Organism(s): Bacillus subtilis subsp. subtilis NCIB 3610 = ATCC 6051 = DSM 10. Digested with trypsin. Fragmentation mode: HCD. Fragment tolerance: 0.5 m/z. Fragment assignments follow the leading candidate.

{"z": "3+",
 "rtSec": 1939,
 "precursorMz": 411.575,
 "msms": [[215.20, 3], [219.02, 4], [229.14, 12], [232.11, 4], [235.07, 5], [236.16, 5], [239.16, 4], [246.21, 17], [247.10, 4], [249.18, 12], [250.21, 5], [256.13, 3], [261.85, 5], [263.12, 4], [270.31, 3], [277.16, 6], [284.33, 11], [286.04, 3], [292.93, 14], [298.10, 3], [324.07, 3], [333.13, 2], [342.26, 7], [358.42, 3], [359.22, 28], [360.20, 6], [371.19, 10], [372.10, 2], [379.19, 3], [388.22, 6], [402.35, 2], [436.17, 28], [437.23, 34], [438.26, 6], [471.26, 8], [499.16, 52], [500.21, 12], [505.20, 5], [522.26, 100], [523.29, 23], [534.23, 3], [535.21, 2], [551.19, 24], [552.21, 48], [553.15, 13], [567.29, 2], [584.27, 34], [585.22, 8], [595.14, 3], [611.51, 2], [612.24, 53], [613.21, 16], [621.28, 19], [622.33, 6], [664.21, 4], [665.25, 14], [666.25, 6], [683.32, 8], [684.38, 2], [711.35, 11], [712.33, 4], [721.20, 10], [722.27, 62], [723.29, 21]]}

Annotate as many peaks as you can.
246.21	y2
256.13	b2
359.22	y3
360.20	y3 13C
371.19	b3
372.10	b3 13C
471.26	a4
499.16	b4
500.21	b4 13C
505.20	y4-NH3
522.26	y4
523.29	y4 13C
567.29	y9 2+
612.24	b5
613.21	b5 13C
621.28	y5
622.33	y5 13C
711.35	b6
712.33	b6 13C

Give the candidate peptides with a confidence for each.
{"VRDQLVYLAR": "confident, 99%"}

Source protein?
Uncharacterized ABC transporter ATP-binding protein YhaQ (yhaQ, C0SPB4), residues 88 to 97.